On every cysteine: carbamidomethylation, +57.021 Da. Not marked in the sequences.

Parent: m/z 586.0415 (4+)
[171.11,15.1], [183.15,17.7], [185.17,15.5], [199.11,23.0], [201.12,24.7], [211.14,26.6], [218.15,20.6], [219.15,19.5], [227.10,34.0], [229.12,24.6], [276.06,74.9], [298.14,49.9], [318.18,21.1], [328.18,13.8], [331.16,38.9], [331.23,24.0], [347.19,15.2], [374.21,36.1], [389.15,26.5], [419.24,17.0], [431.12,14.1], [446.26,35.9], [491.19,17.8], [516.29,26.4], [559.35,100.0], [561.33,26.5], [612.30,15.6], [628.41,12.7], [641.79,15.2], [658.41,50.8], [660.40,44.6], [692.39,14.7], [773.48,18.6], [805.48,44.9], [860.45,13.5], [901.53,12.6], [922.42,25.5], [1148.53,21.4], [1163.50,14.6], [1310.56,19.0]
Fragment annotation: 559.35 -> y5, 276.06 -> b2, 658.41 -> y6, 805.48 -> y7, 446.26 -> y4, 227.10 -> internal PE, 211.14 -> internal LP, 389.15 -> b3, 516.29 -> y9++, 201.12 -> y2-NH3, 229.12 -> internal LD, 331.23 -> y3, 199.11 -> internal PE-CO, 218.15 -> y2, 1310.56 -> b10, 183.15 -> internal LP-CO, 1163.50 -> b9, 328.18 -> internal VLD
Possible peptides: {"DCLPEEQKYFPEFVLDLAK": "confident"}
Mods: only the fixed ones
Theoretical neutral mass: 2340.1348 Da
Precursor error: +0.9 ppm
Share of listed intensity explained: 56%
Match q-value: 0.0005
Source protein: Uncharacterized protein (PSYICH_LOCUS6820, A0A9P0GC37)
Order taken from the database: D1-C2, P4-Y9, P11-E12, A18-K19

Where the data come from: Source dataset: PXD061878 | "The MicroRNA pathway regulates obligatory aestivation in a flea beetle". The sample comes from Psylliodes chrysocephalus. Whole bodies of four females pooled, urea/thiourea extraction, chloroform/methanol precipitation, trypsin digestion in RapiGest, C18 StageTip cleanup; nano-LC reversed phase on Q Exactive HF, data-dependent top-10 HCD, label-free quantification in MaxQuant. Protease used: trypsin. The fragmentation method was HCD.